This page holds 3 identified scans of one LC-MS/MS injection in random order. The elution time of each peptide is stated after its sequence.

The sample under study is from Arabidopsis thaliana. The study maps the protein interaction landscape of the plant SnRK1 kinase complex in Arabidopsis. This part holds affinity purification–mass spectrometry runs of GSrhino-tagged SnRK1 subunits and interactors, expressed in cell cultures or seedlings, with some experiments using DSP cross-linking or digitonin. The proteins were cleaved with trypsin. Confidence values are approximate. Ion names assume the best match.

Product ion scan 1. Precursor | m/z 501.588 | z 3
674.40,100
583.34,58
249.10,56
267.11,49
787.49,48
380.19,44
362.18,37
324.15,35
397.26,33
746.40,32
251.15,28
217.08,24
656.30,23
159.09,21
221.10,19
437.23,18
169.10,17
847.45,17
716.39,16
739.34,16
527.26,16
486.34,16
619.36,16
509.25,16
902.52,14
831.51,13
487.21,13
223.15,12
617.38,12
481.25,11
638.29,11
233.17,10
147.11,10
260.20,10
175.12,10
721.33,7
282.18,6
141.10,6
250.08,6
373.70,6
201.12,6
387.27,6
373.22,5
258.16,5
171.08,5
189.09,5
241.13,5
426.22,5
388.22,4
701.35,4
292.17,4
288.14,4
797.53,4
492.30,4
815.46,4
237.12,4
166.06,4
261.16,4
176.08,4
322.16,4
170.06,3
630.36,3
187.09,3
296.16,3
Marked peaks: 147.11 y1; 159.09 Imm-W; 223.15 internal HL-CO; 233.17 internal LF-CO; 249.10 b2-H2O; 251.15 internal HL; 260.20 y2; 261.16 internal LF; 267.11 b2; 292.17 y4++; 324.15 internal WH; 362.18 b3-H2O; 373.70 y5++; 380.19 b3; 397.26 y3; 437.23 internal WHL; 487.21 internal YWH; 509.25 b4-H2O; 527.26 b4; 583.34 y4; 638.29 b5-H2O; 656.30 b5; 739.34 b6-H2O; 746.40 y5; 847.45 y6
Top candidate: EHLFETYWHLK, confident, 99%
RT: 30.4 min

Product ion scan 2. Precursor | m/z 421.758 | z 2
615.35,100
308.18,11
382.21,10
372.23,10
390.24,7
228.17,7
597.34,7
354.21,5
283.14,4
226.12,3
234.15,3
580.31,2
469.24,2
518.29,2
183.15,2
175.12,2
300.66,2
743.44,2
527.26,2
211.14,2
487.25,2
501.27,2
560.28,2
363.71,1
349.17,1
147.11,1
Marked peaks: 147.11 y1; 211.14 b2-NH3; 226.12 internal PQ; 228.17 b2; 234.15 y2; 283.14 internal PQG; 308.18 y6++; 354.21 internal KPQ; 363.71 y7-NH3++; 372.23 y7++; 382.21 internal PQGV; 390.24 y4; 469.24 internal PQGVS; 501.27 y5-NH3; 518.29 y5; 597.34 y6-H2O; 615.35 y6; 743.44 y7
Top candidate: VKPQGVSK, confident, 99%
RT: 18.9 min

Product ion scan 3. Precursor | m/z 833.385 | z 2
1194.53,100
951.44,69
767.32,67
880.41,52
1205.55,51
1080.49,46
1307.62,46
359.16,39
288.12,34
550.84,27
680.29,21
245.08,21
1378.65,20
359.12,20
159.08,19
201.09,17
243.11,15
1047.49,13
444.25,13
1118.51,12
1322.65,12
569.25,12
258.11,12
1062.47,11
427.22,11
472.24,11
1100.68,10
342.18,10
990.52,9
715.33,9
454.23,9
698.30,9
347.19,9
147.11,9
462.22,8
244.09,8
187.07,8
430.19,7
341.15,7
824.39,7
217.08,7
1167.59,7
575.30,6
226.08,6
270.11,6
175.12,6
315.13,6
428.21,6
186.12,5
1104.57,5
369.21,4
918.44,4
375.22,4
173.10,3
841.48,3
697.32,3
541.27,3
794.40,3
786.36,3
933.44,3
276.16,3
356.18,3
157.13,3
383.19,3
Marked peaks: 147.11 y1; 159.08 b2; 187.07 internal GE; 201.09 internal EA; 226.08 internal NE-H2O; 244.09 internal NE; 258.11 internal GEA; 270.11 b3-H2O; 276.16 y2; 288.12 b3; 315.13 internal NEA; 341.15 b4-H2O; 347.19 y3; 359.16 b4; 428.21 internal EALN; 444.25 a5; 454.23 b5-H2O; 462.22 y4; 472.24 b5; 569.25 b6-NH3; 680.29 y6; 697.32 b7-H2O; 698.30 b7-NH3; 715.33 b7; 767.32 y7; 786.36 b8; 824.39 precursor-H2O++; 880.41 y8; 933.44 y9-H2O; 951.44 y9; 1062.47 y10-H2O; 1080.49 y10; 1194.53 y11; 1307.62 y12; 1378.65 y13
Top candidate: TGEALNEALSMSDAEK, confident, 99%
RT: 29.6 min